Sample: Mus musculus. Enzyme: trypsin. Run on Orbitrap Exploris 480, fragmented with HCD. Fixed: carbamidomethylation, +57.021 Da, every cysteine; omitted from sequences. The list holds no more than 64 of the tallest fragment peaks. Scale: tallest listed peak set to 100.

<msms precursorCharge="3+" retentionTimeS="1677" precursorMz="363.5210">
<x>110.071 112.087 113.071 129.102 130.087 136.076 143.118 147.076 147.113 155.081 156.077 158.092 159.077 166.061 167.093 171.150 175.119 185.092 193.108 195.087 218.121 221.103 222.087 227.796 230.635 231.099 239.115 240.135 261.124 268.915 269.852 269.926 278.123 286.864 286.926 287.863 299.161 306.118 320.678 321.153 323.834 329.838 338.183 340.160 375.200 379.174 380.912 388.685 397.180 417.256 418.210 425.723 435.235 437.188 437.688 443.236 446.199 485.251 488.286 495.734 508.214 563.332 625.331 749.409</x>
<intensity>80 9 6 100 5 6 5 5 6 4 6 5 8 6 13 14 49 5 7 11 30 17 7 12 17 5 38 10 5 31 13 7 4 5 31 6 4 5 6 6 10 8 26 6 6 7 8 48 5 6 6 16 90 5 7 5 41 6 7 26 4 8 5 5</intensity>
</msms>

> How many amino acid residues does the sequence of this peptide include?
It has 9 residues.

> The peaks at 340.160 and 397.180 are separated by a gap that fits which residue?
The spacing comes out at 57.020. That corresponds to glycine (G), residue mass 57.021.

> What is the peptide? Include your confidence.
THTGEKPYR (confidence 99%)

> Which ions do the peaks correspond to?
[(175.119, "y(1)"), (338.183, "y(2)"), (435.235, "y(3)"), (218.121, "y(3)^2+"), (563.332, "y(4)"), (375.200, "y(6)^2+"), (425.723, "y(7)^2+"), (329.838, "y(8)^3+"), (239.115, "b(2)"), (340.160, "b(3)"), (397.180, "b(4)"), (158.092, "y(1)-NH3"), (321.153, "y(2)-NH3"), (418.210, "y(3)-NH3"), (485.251, "y(8)-H2O^2+"), (221.103, "b(2)-H2O"), (379.174, "b(4)-H2O"), (508.214, "b(5)-H2O"), (159.077, "TG internal"), (261.124, "PY internal"), (110.071, "imm H"), (112.087, "imm R-NH3"), (136.076, "imm Y")]